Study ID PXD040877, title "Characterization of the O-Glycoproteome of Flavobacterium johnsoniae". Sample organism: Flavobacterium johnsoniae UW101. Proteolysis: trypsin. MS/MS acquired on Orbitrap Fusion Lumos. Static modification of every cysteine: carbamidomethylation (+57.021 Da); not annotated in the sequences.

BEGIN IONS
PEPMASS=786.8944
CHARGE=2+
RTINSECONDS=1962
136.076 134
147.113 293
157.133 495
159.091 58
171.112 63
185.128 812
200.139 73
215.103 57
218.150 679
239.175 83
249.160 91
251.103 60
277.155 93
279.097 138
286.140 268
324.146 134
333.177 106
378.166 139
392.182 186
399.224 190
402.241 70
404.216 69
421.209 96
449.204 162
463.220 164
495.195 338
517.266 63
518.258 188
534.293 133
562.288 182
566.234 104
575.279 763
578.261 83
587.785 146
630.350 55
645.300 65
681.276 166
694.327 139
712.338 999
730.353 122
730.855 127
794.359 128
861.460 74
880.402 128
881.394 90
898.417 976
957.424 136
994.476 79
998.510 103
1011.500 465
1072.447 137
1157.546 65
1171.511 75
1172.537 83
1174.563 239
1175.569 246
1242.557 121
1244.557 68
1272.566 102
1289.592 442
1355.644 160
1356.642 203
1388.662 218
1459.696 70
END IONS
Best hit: IAVDYLWHGNADAK [99%]
Chemical formula: C72H105N19O21; Calculated monoisotopic mass: 1571.7732 Da; Precursor error: +0.6 ppm; Protein match: cellulase (Fjoh_1022, A5FL64); Residues: 271-284; Order not fixed by the main ion series: none
Fragment annotation: y7 at 712.338; y8 at 898.417; b2 at 185.128; y6 at 575.279; y2 at 218.150; a2 at 157.133; y9 at 1011.500; y11 at 1289.592; y1 at 147.113; internal AVD at 286.140; y10 iso1 at 1175.569; y10 at 1174.563; y12 at 1388.662; b12 iso1 at 1356.642; b4 at 399.224; y5 at 518.258; internal DYL at 392.182; b5 at 562.288; internal AVDY at 449.204; b12 at 1355.644; y10++ at 587.785; internal VDY at 378.166; y7-H2O at 694.327; internal DY at 279.097; Imm-Y at 136.076; internal WH at 324.146; a5 at 534.293; y8-H2O at 880.402; y13++ iso1 at 730.855; y13++ at 730.353; y3 at 333.177; b8 at 998.510; y11-NH3 at 1272.566; internal YL at 277.155; internal YL-CO at 249.160; y8-NH3 at 881.394; internal DYLW at 578.261; y9-NH3 at 994.476; y2-H2O at 200.139; y13 at 1459.696; y4 at 404.216; y10-NH3 at 1157.546; y11++ at 645.300; internal AV at 171.112; internal DY-CO at 251.103; Imm-W at 159.091; internal VD at 215.103